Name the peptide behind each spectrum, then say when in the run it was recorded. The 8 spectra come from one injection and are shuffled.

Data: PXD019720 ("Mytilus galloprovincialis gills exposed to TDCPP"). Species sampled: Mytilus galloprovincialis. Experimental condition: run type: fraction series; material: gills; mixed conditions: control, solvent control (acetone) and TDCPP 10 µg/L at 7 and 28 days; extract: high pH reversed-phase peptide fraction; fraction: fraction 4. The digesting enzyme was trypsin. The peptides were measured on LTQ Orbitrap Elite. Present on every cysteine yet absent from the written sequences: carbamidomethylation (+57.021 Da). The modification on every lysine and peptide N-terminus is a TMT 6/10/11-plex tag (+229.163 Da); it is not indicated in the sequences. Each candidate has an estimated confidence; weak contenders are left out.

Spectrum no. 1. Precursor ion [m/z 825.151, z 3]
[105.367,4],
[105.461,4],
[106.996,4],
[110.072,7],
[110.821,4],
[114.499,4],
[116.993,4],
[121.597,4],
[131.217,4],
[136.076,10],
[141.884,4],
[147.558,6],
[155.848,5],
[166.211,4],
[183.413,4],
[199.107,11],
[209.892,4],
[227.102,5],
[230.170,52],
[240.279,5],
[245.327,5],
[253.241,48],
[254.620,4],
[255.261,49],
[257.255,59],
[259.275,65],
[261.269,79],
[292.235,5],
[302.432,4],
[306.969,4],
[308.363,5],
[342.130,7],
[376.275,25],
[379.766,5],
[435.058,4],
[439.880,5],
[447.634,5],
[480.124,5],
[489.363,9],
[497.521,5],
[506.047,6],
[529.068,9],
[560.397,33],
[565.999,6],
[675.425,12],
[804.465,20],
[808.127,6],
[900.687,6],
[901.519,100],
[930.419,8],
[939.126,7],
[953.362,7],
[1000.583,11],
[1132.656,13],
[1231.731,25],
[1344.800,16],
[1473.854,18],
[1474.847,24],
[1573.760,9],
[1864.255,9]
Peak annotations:
901.52,y6+
230.17,tag ion
560.40,y3+
1231.73,b7+
376.28,y1+
1474.85,b9+ isotope
804.47,y5+
1473.85,b9+
1344.80,b8+
1132.66,b6+
675.43,y4+
1000.58,y7+
489.36,y2+
342.13,internal PED
Peptide candidates:
- SLKESEVLEVPEDALK: almost certain
Eluted at 146.7 min

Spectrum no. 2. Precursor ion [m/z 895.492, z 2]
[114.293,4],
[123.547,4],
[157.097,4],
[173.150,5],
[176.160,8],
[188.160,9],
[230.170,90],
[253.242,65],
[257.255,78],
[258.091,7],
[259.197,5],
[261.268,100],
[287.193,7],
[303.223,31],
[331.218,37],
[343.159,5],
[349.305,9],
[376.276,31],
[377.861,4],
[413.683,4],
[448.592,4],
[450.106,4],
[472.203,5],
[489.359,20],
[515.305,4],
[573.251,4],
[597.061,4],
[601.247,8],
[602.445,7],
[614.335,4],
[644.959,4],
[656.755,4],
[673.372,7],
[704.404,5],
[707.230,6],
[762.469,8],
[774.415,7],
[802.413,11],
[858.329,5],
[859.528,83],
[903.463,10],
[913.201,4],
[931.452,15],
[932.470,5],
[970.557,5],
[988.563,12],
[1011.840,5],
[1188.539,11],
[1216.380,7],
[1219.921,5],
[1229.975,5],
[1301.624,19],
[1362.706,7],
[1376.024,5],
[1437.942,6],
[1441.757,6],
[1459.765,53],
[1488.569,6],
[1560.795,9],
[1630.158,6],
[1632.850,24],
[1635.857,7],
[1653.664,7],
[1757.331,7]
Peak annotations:
230.17,tag ion
859.53,y5+
1459.77,y11+
331.22,b1+
376.28,y1+
303.22,a1+
489.36,y2+
1301.62,b10+
931.45,b7+
988.56,y6+
1188.54,b9+
802.41,b6+
903.46,a7+
762.47,y4+
601.25,internal PSGTEE
1362.71,y10+
673.37,b5+
602.45,y3+
774.42,a6+
1441.76,y11-H2O+
343.16,internal PSGT
970.56,y6-H2O+
472.20,internal PSGTE
515.31,b3+
Peptide candidates:
- TPSGTEEPCLLK: almost certain
Eluted at 109.7 min

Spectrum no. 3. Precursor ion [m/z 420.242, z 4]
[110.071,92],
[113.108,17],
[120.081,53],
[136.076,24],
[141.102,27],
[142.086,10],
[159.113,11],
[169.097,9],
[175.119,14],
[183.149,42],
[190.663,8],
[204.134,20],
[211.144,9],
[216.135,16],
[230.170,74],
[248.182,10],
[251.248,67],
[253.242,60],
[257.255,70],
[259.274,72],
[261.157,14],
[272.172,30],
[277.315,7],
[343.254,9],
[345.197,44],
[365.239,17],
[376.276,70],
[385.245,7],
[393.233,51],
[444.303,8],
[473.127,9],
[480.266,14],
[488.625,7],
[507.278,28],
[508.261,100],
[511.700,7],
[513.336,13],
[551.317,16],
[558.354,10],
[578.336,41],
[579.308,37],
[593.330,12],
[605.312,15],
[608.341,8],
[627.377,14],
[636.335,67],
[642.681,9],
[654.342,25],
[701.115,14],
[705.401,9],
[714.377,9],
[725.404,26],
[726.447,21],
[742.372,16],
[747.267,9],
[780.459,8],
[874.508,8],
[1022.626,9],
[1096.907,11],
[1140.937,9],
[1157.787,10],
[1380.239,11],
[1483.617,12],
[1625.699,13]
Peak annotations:
508.26,b2+
110.07,imm(H)
230.17,tag ion
376.28,y1+
345.20,b1+
136.08,imm(Y)
726.45,y4+
742.37,b4+
605.31,b3+
627.38,y3+
480.27,a2+
513.34,y2+
714.38,a4+
Peptide candidates:
- DYPHPIVNHK: almost certain
Eluted at 60.2 min

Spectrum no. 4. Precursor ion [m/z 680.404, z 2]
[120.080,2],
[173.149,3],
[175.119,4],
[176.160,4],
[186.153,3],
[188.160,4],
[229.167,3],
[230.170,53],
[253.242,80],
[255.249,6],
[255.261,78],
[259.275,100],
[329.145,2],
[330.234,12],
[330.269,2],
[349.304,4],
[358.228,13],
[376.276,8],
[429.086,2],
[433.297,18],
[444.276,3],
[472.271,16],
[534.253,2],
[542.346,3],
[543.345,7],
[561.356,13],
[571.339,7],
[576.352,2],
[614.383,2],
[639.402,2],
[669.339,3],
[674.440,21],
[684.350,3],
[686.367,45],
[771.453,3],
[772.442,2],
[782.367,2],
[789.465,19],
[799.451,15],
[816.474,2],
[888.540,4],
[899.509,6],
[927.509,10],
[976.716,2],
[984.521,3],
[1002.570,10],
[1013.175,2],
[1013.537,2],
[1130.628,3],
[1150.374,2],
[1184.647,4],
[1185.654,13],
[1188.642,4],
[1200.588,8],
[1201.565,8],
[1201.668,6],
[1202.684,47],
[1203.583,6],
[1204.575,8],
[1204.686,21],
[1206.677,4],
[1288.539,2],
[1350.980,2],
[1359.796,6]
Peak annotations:
230.17,tag ion
686.37,b4+
674.44,y4+
789.47,y5+
433.30,y2+
472.27,b2+
799.45,b5+
358.23,b1+
561.36,y3+
330.23,a1+
927.51,b6+
1002.57,y7+
376.28,y1+
543.35,a3+
571.34,b3+
1359.80,precursor+
899.51,a6+
888.54,y6+
444.28,a2+
669.34,b4-NH3+
771.45,y5-H2O+
772.44,y5-NH3+
329.15,internal NVD
Peptide candidates:
- QNVDLQGK: almost certain
Eluted at 74.0 min

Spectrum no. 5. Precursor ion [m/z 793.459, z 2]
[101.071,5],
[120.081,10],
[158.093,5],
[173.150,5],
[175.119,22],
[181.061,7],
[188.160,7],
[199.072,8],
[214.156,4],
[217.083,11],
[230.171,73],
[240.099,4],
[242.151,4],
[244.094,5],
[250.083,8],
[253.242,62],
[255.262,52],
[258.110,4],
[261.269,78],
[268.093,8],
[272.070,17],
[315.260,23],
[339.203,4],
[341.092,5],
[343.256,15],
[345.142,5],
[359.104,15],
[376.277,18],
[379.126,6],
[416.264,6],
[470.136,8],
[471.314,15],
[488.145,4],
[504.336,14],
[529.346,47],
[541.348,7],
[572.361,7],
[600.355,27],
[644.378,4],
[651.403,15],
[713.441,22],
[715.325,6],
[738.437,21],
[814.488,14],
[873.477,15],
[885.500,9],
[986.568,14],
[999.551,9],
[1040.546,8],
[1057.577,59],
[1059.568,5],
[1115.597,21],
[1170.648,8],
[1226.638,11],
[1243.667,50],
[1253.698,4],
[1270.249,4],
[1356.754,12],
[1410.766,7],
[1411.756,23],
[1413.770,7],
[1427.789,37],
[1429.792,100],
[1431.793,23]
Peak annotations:
230.17,tag ion
1057.58,b7+
1243.67,y10+
529.35,y4+
600.36,b3+
315.26,a1+
175.12,y1+
713.44,b4+
1115.60,y9+
471.31,b2+
873.48,y7+
343.26,b1+
814.49,b5+
986.57,y8+
1226.64,y10-NH3+
1040.55,b7-NH3+
1170.65,b8+
572.36,a3+
416.26,y3+
101.07,imm(Q)
158.09,y1-NH3+
345.14,internal TQD
644.38,y5+
Peptide candidates:
- IQELTQDIQIR: almost certain
Eluted at 149.5 min

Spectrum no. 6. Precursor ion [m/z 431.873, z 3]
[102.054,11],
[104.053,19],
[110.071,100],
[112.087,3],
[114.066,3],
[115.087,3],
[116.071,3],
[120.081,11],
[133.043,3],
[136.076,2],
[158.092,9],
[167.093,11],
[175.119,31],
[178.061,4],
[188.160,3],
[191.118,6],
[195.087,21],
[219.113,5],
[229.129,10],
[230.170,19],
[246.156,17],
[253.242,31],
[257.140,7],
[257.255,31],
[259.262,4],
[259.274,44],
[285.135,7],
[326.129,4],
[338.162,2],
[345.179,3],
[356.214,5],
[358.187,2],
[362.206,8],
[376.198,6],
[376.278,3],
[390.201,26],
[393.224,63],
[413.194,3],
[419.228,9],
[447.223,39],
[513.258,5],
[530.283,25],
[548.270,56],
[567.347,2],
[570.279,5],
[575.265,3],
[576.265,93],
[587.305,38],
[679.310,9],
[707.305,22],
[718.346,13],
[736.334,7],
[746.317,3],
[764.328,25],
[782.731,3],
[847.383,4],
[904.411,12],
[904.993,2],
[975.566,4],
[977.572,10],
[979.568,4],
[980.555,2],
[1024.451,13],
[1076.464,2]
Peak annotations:
110.07,imm(H)
576.27,b3+
393.22,y3+
548.27,a3+
447.22,b2+
587.31,y5+
175.12,y1+
390.20,b1+
764.33,b5+
530.28,y4+
707.31,b4+
195.09,internal GH
230.17,tag ion
104.05,imm(M)
246.16,y2+
718.35,y6+
904.41,y8+
102.05,imm(E)
120.08,imm(F)
167.09,internal GH-CO
229.13,y2-NH3+
679.31,a4+
158.09,y1-NH3+
419.23,a2+
362.21,a1+
285.14,internal HF
736.33,a5+
257.14,internal HF-CO
376.20,y3-NH3+
191.12,internal FA-CO
513.26,y4-NH3+
219.11,internal FA
570.28,y5-NH3+
326.13,internal MGH
847.38,y7+
133.04,imm(C(cam))
746.32,b5-H2O+
413.19,internal GHFA
112.09,imm(R-NH3)
Peptide candidates:
- CGEMGHFAR: almost certain
Eluted at 48.6 min

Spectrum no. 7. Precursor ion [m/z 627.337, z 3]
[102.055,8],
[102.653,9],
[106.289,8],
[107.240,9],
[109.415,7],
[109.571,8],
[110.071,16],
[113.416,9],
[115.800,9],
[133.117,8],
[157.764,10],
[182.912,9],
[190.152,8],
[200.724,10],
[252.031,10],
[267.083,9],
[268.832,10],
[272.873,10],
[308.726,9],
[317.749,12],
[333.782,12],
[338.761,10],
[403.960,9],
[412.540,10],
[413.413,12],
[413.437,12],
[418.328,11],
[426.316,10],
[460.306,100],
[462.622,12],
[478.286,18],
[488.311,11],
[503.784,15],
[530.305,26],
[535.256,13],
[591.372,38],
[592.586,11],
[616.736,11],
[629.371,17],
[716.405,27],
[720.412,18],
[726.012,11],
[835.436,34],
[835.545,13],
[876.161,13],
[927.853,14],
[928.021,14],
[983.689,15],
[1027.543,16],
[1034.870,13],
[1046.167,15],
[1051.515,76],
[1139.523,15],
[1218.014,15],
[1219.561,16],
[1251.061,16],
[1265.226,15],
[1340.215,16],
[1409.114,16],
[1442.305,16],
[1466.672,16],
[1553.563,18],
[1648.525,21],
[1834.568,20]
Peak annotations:
1051.52,b7+
591.37,b3+
835.44,b5+
716.41,y7+
530.31,y5+
720.41,b4+
478.29,b2+
629.37,y6+
1027.54,y10-H2O+
102.06,imm(E)
Peptide candidates:
- FTLEDTDLSVANAVR: almost certain
Eluted at 163.6 min

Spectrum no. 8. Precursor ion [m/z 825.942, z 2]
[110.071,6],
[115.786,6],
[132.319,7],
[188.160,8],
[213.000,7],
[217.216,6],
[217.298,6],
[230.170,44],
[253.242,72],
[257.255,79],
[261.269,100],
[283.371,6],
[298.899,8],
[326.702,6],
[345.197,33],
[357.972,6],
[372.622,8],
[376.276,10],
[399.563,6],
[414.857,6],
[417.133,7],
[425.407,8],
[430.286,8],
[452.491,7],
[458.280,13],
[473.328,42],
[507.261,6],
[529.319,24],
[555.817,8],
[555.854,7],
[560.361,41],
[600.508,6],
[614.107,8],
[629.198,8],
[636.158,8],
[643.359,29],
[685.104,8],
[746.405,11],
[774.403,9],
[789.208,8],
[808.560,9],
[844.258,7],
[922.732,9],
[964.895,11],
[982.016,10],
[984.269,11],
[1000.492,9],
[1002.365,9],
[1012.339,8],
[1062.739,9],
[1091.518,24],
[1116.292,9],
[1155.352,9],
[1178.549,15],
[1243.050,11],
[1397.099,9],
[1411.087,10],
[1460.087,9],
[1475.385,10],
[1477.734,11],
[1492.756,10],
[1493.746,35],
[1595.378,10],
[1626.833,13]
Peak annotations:
230.17,tag ion
473.33,y2+
560.36,y3+
345.20,b1+
643.36,b4+
529.32,b3+
1091.52,b8+
1178.55,b9+
458.28,b2+
746.41,a5+
376.28,y1+
774.40,b5+
430.29,a2+
Peptide candidates:
- DLANMTTDSPK: almost certain
Eluted at 103.5 min